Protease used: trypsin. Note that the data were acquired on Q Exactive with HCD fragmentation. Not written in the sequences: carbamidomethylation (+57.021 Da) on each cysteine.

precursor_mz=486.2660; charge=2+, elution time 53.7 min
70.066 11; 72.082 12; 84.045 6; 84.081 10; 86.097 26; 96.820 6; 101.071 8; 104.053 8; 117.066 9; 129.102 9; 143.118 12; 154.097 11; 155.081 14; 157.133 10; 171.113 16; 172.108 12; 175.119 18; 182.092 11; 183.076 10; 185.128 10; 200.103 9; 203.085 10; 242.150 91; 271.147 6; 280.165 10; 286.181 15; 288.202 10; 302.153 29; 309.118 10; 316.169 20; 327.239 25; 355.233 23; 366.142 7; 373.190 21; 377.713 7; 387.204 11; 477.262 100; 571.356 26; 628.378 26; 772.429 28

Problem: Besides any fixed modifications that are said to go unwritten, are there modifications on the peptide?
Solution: Nope.

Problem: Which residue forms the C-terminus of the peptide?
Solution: That is arginine (R).

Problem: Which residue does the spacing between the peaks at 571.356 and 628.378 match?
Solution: Difference 57.022, in line with glycine (G) (residue mass 57.021).

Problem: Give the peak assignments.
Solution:
- y(1) +R, 175.119
- y(2) +I, 288.202
- y(5) +PSV, 571.356
- y(5)²⁺, 286.181
- y(6) +G, 628.378
- y(8) +GS, 772.429
- b(2) +QA, 200.103
- y(8)-H2O²⁺, 377.713
- b(2)-H2O, 182.092
- b(2)-NH3, 183.076
- a(1), 101.071
- a(2), 172.108
- precursor-H2O²⁺, 477.262
- internal GP, 155.081
- P immonium, 70.066
- V immonium, 72.082
- Q-NH3 immonium, 84.045
- L/I immonium, 86.097

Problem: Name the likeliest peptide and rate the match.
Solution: QAGSGPSVIR (99%)

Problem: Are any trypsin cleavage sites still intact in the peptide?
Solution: None.